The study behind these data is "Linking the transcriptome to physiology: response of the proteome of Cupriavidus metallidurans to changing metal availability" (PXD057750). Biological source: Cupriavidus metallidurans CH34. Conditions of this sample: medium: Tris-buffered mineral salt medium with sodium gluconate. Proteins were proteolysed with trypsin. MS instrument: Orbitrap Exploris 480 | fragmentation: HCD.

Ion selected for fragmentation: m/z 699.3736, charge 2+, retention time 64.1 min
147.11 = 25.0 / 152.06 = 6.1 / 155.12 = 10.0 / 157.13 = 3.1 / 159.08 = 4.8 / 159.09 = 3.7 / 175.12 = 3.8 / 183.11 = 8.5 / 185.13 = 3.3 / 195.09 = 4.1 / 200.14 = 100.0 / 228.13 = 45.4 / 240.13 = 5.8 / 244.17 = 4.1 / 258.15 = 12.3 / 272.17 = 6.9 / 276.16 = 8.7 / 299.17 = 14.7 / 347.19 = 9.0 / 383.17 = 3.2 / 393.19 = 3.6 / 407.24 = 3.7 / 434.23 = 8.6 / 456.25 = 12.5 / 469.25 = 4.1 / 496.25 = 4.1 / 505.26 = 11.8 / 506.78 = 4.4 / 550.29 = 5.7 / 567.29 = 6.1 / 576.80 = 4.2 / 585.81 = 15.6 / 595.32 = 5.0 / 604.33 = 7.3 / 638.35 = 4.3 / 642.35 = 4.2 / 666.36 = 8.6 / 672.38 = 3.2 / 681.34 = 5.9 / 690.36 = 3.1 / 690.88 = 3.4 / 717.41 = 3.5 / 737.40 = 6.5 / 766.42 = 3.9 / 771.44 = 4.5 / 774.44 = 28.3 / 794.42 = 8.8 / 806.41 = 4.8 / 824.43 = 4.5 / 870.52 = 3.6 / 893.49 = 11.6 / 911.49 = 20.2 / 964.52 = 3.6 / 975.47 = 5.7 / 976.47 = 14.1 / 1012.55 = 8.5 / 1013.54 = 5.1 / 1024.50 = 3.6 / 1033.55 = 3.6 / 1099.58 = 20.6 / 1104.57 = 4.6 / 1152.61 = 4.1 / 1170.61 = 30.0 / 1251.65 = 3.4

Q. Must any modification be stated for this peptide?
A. No, there is none to report.

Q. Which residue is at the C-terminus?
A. K = lysine.

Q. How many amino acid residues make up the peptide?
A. 14 residues long.

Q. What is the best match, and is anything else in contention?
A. {"NIASTHGLVASAEK": 0.99}

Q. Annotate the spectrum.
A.
200.14,a2
228.13,b2
1170.61,y12
774.44,y8
147.11,y1
1099.58,y11
911.49,y9
585.81,y12²⁺
299.17,b3
456.25,y9²⁺
258.15,y2-H2O
505.26,y5
893.49,b9
347.19,y3
794.42,b8
276.16,y2
434.23,y4
1012.55,y10
604.33,y6
681.34,b7
550.29,y11²⁺
159.08,internal AS
1104.57,b12-H2O
506.78,y10²⁺
576.80,y12-H2O²⁺
642.35,y13²⁺
1152.61,y12-H2O
469.25,b5-H2O
195.09,internal HG
766.42,a8
407.24,internal HGLV
1033.55,b11-H2O
964.52,b10
717.41,y7
1251.65,b13
185.13,internal IA
383.17,internal STHG
157.13,internal IA-CO
690.36,precursor-H2O²⁺